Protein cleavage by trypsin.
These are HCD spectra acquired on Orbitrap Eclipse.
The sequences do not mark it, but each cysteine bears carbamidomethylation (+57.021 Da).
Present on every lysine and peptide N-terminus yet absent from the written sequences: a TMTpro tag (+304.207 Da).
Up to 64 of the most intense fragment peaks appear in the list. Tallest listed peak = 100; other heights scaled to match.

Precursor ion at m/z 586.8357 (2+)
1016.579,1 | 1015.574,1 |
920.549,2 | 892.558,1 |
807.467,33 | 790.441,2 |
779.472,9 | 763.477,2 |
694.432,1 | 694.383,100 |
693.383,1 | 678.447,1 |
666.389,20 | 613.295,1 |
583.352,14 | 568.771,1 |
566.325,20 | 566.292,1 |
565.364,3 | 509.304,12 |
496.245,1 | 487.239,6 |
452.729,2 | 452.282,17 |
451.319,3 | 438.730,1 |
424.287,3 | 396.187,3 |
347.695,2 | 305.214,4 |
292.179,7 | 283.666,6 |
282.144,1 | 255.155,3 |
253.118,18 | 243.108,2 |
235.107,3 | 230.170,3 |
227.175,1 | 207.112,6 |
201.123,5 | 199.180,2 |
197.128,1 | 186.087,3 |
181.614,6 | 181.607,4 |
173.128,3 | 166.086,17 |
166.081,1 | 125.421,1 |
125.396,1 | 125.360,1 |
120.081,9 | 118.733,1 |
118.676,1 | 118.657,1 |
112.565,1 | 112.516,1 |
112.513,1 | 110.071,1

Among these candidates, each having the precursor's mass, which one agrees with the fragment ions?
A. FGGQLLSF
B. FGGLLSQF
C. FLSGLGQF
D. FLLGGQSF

The answer is FGGQLLSF, option A.

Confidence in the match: confident, 99%
Peak identities: {"imm. F": 120.081, "y_1": 166.086, "internal LS-CO": 173.128, "internal GQ": 186.087, "internal LL-CO": 199.180, "internal LS": 201.123, "internal LL": 227.175, "y_2-H2O": 235.107, "internal GGQ": 243.108, "y_2": 253.118, "cleaved tag": 305.214, "a_1": 424.287, "b_1": 452.282, "b_2": 509.304, "b_3": 566.325, "a_4": 666.389, "b_4": 694.383, "a_5": 779.472, "b_5-NH3": 790.441, "b_5": 807.467, "a_6": 892.558, "b_6": 920.549}